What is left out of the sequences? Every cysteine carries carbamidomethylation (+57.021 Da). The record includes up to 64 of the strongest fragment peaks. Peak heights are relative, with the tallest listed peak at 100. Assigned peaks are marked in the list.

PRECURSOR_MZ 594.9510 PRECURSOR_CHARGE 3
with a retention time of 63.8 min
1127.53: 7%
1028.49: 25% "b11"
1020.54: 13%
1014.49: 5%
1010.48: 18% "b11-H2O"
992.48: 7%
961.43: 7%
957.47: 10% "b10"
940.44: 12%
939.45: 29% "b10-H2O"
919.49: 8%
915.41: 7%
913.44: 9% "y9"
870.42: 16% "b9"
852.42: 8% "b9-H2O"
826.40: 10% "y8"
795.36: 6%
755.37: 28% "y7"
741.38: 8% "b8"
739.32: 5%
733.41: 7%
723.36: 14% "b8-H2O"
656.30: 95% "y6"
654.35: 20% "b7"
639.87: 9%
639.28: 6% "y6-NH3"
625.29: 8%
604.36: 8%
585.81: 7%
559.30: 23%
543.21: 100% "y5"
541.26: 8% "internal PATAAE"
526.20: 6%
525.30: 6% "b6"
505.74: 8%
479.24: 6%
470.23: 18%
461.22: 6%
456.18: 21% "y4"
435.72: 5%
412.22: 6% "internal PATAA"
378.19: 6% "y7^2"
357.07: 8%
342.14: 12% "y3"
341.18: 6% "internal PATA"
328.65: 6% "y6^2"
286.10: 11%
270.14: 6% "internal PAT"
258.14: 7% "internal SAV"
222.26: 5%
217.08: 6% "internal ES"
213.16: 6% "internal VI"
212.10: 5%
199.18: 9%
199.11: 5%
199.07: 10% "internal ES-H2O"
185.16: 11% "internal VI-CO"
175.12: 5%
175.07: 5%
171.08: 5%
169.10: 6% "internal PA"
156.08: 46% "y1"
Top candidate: LPATAAESESAVISNGEH
Confidence: very high, 98%
Calculated mass: 1781.8432 Da | Mass error: -6.7 ppm | Share of listed intensity explained: 70% | Backbone bonds with an ion: 11 of 17 | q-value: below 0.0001 | Protein: Hydroxymethylglutaryl-CoA synthase, cytoplasmic (HMGCS1, P13704) | Taxon: Cricetulus griseus | Neutral mass: 1781.831 Da | Order not fixed by the main ion series: L1-A6, G16-E17

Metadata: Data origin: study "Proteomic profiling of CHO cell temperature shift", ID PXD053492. Species of origin: Cricetulus griseus. Recorded for this sample: strain: CHO-K1 (monoclonal antibody producing); material: cells; medium: SFM-II; treatment: 37 °C (no shift). Digestion of the proteins employed trypsin. How were the spectra acquired? On Orbitrap Eclipse, using HCD.